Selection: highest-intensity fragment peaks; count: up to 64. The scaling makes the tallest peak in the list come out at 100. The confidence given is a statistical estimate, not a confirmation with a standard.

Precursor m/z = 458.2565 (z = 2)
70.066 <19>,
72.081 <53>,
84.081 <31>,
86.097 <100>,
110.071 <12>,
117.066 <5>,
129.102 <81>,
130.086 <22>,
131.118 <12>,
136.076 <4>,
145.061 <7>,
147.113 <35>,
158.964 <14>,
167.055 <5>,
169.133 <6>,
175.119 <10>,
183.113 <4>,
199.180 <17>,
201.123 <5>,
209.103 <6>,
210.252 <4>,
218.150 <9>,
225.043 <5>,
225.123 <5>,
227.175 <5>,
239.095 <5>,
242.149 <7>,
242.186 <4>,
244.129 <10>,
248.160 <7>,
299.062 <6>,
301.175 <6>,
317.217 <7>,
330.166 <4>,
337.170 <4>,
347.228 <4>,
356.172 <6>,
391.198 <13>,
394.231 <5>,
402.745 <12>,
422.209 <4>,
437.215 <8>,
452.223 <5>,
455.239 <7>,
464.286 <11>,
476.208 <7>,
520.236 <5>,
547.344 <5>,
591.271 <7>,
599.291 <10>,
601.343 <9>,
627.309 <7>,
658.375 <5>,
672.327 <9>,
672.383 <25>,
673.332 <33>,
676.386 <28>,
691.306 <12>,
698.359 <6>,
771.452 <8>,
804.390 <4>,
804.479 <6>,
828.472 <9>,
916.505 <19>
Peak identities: Imm-V at 72.081, Imm-K-NH3 at 84.081, Imm-H at 110.071, a2 at 117.066, y1-H2O at 129.102, y1-NH3 at 130.086, b2 at 145.061, y1 at 147.113, y2-NH3 at 201.123, y2 at 218.150, b3 at 244.129, y5^2 at 301.175, y3 at 317.217, int AHF at 356.172, b5 at 452.223, int VAHF at 455.239, y4 at 464.286, b6 at 599.291, y5 at 601.343, y6 at 672.383, b7 at 698.359, y7 at 771.452, y8 at 828.472
Call: SGVAHFVAK (99%)
Bonds covered: 8 of 8
Source protein: Acetyl-CoA/ propionyl-CoA carboxylase, carboxyltransferase subunit (accB, A0A060HG54)
Position in protein: 220-228
Organism: Nitrososphaera viennensis
Neutral mass: 914.498 Da
Residues whose order the peaks leave open: none

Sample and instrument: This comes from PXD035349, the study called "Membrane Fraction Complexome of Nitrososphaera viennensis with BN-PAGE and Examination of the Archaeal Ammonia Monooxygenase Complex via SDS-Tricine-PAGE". Biological source: Nitrososphaera viennensis EN76. Conditions of this sample: strain: EN76; material: membrane fraction; medium: freshwater medium with ammonium chloride and pyruvate; setting: continuous bioreactor culture; extract: n-dodecyl-beta-D-maltoside solubilised membrane proteins, gel bands. Protease for the digest: trypsin. Note that the instrument was Q Exactive HF. These are deconvoluted peaks, so an ion of higher charge, the precursor included, can appear at its 1+ m/z.